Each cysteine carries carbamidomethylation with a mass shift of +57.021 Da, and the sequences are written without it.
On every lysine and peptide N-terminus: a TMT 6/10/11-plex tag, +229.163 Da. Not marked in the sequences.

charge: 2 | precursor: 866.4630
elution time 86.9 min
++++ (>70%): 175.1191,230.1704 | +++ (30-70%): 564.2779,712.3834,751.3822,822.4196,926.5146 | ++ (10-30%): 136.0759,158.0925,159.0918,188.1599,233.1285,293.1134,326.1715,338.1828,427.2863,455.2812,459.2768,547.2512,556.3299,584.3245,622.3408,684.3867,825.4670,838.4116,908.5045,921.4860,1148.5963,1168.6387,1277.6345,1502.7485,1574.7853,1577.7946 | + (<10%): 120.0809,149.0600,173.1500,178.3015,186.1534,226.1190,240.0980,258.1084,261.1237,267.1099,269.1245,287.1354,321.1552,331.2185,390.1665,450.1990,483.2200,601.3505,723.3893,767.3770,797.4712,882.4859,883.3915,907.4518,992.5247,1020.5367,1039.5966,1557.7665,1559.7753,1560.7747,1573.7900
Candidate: PQEQLTLEPYER
Reliability: 99%
Also possible: none
Modified residues: only the fixed ones
Chemical formula: C74[13C]4H123N18[15N]O25
Calculated mass: 1730.9042 Da
Intensity explained: 60%
Bond coverage: 8 of 11
Neutral mass: 1730.911 Da
Residues the ladder does not order: P1-Q2, P9-E11
Annotated peaks:
136.0759: imm(Y)
158.0925: y1-NH3
175.1191: y1
230.1704: whole tag
233.1285: PY-CO internal
240.0980: QE-H2O internal
258.1084: QE internal
261.1237: PY internal
287.1354: y2-NH3
293.1134: YE internal
390.1665: EPY internal
427.2863: a2
450.1990: y3-NH3
455.2812: b2
547.2512: y4-NH3
556.3299: a3
564.2779: y4
584.3245: b3
684.3867: a4
712.3834: b4
797.4712: a5
825.4670: b5
907.4518: y7
908.5045: b6-H2O
926.5146: b6
1020.5367: y8
1039.5966: b7
1148.5963: y9
1168.6387: b8
1277.6345: y10

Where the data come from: Source species: Mus musculus. Proteolysis was carried out with trypsin. The peptides were measured on Orbitrap Fusion Lumos.